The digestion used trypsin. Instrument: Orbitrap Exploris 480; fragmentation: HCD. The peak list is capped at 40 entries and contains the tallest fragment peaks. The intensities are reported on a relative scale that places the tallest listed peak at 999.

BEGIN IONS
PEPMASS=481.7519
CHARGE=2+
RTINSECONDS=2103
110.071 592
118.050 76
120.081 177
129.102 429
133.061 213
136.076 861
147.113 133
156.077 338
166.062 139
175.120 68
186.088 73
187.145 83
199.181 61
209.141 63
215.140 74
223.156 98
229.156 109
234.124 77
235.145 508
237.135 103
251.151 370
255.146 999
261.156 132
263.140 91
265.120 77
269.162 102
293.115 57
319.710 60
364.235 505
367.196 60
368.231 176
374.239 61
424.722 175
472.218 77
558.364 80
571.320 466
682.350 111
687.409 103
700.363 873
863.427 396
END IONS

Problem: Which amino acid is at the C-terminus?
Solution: Leucine or isoleucine, i.e. L/I.

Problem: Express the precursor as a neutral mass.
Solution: 961.489 Da, which is the difference m/z − 1.00728 multiplied by 2.

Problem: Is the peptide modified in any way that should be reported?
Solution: No, none to report.

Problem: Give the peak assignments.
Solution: 229.156 (y2 +PL), 571.320 (y5 +GER), 700.363 (y6 +E), 863.427 (y7 +Y), 263.140 (b2 +VY), 368.231 (y3-NH3), 682.350 (y6-H2O), 235.145 (a2), 472.218 (internal EGER), 136.076 (immonium Y)

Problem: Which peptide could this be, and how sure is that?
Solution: VYEGERPL - 0.98

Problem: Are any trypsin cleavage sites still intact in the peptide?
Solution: No.

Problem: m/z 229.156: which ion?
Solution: The signal at m/z 229.156 corresponds to y2, namely the last 2 residues (PL), charge 1+.